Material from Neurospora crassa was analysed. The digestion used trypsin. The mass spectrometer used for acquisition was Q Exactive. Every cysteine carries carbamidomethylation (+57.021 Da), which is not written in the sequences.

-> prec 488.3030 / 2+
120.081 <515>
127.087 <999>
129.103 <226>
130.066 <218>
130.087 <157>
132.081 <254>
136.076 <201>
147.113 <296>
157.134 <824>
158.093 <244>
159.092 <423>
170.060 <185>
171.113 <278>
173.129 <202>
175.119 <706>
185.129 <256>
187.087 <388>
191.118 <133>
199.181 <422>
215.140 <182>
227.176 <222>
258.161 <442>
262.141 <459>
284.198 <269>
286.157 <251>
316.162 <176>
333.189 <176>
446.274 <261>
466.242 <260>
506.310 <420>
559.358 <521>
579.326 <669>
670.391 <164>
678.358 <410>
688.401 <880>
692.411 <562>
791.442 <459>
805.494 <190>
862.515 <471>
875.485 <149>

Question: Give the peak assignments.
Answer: 136.076 imm Y | 158.093 y1-NH3 | 171.113 b2 | 175.119 y1 | 284.198 b3 | 466.242 y3 | 579.326 y4 | 692.411 y5 | 805.494 y6 | 862.515 y7

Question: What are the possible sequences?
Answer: LGLLLQYR, probability 99%

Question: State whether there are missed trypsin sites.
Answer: Missed sites: 0.

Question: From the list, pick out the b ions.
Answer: b2 and b3.

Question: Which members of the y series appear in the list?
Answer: y1, y3, y4, y5, y6 and y7.

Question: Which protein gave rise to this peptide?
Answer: MHD domain-containing protein (NCU04427, Q7RZ47), residues 723 to 730.